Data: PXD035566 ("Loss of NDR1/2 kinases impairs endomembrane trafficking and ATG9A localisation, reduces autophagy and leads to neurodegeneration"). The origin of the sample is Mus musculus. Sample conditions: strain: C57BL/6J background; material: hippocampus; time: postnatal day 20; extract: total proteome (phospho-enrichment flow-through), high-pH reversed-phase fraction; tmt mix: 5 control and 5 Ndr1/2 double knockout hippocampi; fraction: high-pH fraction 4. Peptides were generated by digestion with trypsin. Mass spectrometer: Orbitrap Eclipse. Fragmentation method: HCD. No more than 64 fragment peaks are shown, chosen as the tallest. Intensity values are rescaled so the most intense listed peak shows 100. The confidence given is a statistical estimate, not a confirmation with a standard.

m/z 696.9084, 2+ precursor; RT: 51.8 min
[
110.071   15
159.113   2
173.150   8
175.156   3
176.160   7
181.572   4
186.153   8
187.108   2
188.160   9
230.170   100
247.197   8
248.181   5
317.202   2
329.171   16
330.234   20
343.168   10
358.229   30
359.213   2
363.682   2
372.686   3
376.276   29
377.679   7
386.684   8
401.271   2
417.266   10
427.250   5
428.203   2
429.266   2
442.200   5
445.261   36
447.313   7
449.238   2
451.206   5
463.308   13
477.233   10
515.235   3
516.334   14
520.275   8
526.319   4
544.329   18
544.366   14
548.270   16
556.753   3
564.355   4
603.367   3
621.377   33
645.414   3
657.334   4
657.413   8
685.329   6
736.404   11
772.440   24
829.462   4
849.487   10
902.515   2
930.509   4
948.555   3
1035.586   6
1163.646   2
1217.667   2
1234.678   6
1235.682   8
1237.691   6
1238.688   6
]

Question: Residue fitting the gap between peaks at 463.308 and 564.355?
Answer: The two peaks differ by 101.047; this matches threonine (T), residue mass 101.048.

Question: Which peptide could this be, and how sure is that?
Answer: {"[+229.1629]-QSVLDGTSK[+229.1629]": "99%"}

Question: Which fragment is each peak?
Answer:
  159.113 internal SV-CO
  187.108 internal SV
  230.170 whole tag
  330.234 a1
  358.229 b1
  376.276 y1
  417.266 a2
  427.250 b2-H2O
  445.261 b2
  463.308 y2
  516.334 a3
  526.319 b3-H2O
  544.329 b3
  564.355 y3
  603.367 y4-H2O
  621.377 y4
  657.413 b4
  736.404 y5
  772.440 b5
  829.462 b6
  849.487 y6
  902.515 a7
  930.509 b7
  948.555 y7
  1035.586 y8

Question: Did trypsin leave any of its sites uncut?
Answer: None present.

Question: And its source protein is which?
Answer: Protein unc-13 homolog A (Unc13a, Q4KUS2), residues 674 to 682; the same sequence is also encoded elsewhere (other genes: 2).